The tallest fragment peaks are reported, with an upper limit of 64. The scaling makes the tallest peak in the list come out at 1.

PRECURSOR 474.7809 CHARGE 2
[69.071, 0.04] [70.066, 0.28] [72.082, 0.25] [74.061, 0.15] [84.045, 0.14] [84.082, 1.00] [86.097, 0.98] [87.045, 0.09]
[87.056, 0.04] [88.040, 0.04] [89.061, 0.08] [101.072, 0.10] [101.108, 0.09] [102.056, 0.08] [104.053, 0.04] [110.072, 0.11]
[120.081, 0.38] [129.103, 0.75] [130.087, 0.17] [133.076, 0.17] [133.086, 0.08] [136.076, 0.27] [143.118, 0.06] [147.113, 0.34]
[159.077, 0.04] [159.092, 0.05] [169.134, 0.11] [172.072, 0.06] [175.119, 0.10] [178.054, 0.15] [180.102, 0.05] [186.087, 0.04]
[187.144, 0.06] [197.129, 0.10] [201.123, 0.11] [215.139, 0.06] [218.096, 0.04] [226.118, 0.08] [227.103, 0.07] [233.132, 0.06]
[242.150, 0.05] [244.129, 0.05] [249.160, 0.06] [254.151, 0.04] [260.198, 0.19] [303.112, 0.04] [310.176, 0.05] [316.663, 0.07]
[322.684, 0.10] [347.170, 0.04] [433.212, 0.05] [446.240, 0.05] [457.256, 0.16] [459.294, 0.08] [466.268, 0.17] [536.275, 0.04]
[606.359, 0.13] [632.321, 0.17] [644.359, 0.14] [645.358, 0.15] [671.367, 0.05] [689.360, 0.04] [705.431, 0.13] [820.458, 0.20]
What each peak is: 84.082 is immonium K-NH3, 86.097 is immonium L/I, 129.103 is y1-H2O+, 120.081 is immonium F, 147.113 is y1+, 72.082 is immonium V, 820.458 is y7+, 260.198 is y2+, 466.268 is prec-NH3++, 130.087 is y1-NH3+, 84.045 is immonium Q-NH3, 606.359 is y5+, 705.431 is y6+, 101.072 is immonium Q, 101.108 is a1+, 226.118 is b2-H2O+, 459.294 is y4+, 227.103 is b2-NH3+, 244.129 is b2+, 433.212 is DVFA internal, 446.240 is VFAQ internal, 347.170 is FAQ internal, 88.040 is immonium D, 689.360 is b6+
Hits:
#1 KDVFAQLK (high, 99%)
Formula: C44H73N11O12
Theoretical neutral mass: 947.5440 Da
Precursor mass error: +3.4 ppm
Bonds covered: 6 of 7
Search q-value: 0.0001
Protein's organism: Saccharomyces cerevisiae

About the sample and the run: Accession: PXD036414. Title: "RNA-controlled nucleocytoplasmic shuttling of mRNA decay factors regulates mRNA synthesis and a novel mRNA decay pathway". The material is from Saccharomyces cerevisiae. Recorded for this sample: treatment: anti-FLAG pull-down (bait Xrn1-FLAG); extract: SDS-PAGE in-gel tryptic digest. The digestion used trypsin. Spectra from Q Exactive, fragmentation method HCD.